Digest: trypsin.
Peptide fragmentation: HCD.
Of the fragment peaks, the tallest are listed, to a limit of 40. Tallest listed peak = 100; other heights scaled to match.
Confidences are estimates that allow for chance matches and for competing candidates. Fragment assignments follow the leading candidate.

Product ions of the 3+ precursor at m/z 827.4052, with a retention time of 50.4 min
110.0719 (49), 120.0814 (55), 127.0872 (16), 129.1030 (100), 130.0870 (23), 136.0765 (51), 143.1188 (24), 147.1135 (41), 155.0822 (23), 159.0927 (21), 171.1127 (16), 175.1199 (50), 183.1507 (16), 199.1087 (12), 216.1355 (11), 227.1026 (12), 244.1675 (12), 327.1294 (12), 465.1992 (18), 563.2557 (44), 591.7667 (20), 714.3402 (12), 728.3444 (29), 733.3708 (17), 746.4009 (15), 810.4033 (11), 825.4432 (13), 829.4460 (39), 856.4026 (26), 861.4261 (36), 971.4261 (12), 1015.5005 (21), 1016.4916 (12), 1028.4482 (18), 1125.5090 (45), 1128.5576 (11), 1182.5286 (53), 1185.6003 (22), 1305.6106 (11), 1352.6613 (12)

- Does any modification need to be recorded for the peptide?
  No modifications to list.

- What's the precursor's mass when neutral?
  2479.194 Da, i.e. (m/z − 1.00728) × 3.

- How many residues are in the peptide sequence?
  25 residues long.

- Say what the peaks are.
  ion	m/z
imm(H)	110.0719
int. PG-CO	127.0872
imm(Y)	136.0765
int. GI-CO	143.1188
int. PG	155.0822
int. GI	171.1127
y(1)	175.1199
b(3)	327.1294
b(5)	563.2557
y(11)++	591.7667
y(6)	728.3444
b(7)	733.3708
b(17)-H2O++	746.4009
y(16)++	810.4033
y(7)	856.4026
b(9)	861.4261
y(8)	971.4261
b(11)	1015.5005
y(9)	1028.4482
y(10)	1125.5090
y(11)	1182.5286
b(13)	1185.6003

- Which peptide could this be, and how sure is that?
  DPNVHGIGAPGIGIGPGDQGTMTYR
Confidence: 99%

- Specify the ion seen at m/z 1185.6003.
  The ion at m/z 1185.6003 is b(13), corresponding to the first 13 residues (DPNVHGIGAPGIG), charge 1+.

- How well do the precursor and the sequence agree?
  The expected m/z is 827.4044, making the error +1.0 ppm.

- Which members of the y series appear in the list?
  y1, y6, y7, y8, y9, y10, y11 and y16.